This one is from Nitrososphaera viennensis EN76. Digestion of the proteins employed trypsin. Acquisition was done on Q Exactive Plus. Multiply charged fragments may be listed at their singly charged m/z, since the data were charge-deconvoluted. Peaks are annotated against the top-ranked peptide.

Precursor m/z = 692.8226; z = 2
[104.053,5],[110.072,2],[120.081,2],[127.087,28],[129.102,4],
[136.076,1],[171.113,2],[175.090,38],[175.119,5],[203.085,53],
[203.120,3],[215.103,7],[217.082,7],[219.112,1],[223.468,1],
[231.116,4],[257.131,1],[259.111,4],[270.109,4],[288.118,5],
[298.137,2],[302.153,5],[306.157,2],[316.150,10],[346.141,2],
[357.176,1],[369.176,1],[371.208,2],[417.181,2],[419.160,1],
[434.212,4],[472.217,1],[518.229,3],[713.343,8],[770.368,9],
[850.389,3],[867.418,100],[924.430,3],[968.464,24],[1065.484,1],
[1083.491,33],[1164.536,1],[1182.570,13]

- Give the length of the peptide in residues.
  Residues: 12.

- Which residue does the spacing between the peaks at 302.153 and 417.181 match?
  A gap of 115.028 fits aspartate (D), residue mass 115.027.

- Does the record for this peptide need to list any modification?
  No modifications to list.

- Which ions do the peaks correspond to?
  * 175.119 = y1+
* 306.157 = y2+
* 713.343 = y5+
* 770.368 = y6+
* 867.418 = y7+
* 434.212 = y7++
* 968.464 = y8+
* 1083.491 = y9+
* 1182.570 = y10+
* 203.085 = b2+
* 302.153 = b3+
* 417.181 = b4+
* 518.229 = b5+
* 850.389 = y7-NH3+
* 1065.484 = y9-H2O+
* 175.090 = a2+
* 203.120 = MV-CO internal
* 215.103 = VD internal
* 217.082 = DT internal
* 231.116 = MV internal
* 298.137 = VDT-H2O internal
* 316.150 = VDT internal
* 346.141 = MVD internal
* 104.053 = immonium M
* 120.081 = immonium F
* 136.076 = immonium Y

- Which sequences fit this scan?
  AMVDTPGPFYMR, 99%

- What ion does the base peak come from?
  For m/z 867.418, the assignment is y7+: the last 7 residues (PGPFYMR), charge 1+.

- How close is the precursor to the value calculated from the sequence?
  A theoretical m/z of 692.8230 puts the error at -0.6 ppm.

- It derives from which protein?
  Transketolase, C-terminal subunit (tktB, A0A060HS98), residues 156 to 167.